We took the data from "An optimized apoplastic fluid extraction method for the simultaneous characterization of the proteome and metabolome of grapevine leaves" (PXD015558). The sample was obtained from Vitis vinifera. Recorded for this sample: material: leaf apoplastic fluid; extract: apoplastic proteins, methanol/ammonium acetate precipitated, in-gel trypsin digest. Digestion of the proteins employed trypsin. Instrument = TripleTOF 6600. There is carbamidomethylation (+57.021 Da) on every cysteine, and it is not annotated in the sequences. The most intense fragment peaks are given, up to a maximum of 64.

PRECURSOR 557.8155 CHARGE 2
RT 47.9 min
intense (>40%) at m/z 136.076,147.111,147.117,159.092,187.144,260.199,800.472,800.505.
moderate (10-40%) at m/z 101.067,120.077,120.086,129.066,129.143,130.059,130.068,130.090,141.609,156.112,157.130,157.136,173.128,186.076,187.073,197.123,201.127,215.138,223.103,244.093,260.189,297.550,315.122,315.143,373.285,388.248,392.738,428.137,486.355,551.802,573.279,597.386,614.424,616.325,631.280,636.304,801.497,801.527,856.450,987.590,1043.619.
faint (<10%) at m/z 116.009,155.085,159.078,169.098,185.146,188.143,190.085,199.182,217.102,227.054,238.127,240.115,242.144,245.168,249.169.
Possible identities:
- AGGEWQLLLK | 99%
PTMs: none | Molecular formula: C52H83N13O14 | Theoretical neutral mass: 1113.6182 Da | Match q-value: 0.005 | Precursor neutral mass: 1113.616 Da | Termini: one end was not made by the enzyme
Fragment matches: 101.067: a2+; 129.066: b2+; 130.090: y1-NH3+; 147.111: y1+; 159.092: imm(W); 244.093: int. GGE; 260.199: y2+; 315.122: b4+; 373.285: y3+; 486.355: y4+; 597.386: y5-NH3+; 614.424: y5+; 800.505: y6+; 801.497: y6+ 13C; 1043.619: y9+